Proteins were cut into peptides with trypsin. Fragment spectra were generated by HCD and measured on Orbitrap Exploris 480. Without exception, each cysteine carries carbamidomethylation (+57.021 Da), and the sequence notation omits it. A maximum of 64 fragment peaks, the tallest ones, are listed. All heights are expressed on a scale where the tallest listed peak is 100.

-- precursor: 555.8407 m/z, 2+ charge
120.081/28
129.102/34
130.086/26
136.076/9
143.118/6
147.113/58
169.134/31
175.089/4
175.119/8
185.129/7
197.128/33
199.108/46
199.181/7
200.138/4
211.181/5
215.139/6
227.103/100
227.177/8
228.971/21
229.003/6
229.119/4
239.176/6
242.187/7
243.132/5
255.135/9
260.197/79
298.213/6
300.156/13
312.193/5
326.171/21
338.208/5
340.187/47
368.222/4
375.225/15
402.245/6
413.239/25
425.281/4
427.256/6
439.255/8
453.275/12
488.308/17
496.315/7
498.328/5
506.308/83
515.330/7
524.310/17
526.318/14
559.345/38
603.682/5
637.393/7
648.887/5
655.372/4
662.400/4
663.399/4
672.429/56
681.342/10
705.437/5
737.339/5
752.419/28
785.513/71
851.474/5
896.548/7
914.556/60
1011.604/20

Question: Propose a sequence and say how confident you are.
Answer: VPEILALDIK (0.99)

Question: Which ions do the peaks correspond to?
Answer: 129.102: y1-H2O; 130.086: y1-NH3; 147.113: y1; 169.134: a2; 185.129: internal-LA; 197.128: b2; 199.108: internal-PE-CO; 199.181: internal-IL-CO; 215.139: internal-EI-CO; 227.103: internal-PE; 227.177: internal-IL; 229.119: internal-LD; 242.187: y2-H2O; 243.132: internal-EI; 260.197: y2; 298.213: internal-ILA; 300.156: internal-ALD; 326.171: b3; 340.187: internal-PEI; 375.225: y3; 413.239: internal-LALD; 427.256: internal-EILA; 439.255: b4; 488.308: y4; 506.308: y9++; 524.310: internal-PEILA; 559.345: y5; 637.393: internal-PEILAL; 672.429: y6; 785.513: y7; 896.548: y8-H2O; 914.556: y8; 1011.604: y9

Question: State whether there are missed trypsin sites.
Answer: There are none.

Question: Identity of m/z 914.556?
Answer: m/z 914.556 is labelled y8, which refers to the last 8 residues (EILALDIK), charge 1+.

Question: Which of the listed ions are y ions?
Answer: y1, y2, y3, y4, y5, y6, y7, y8 and y9.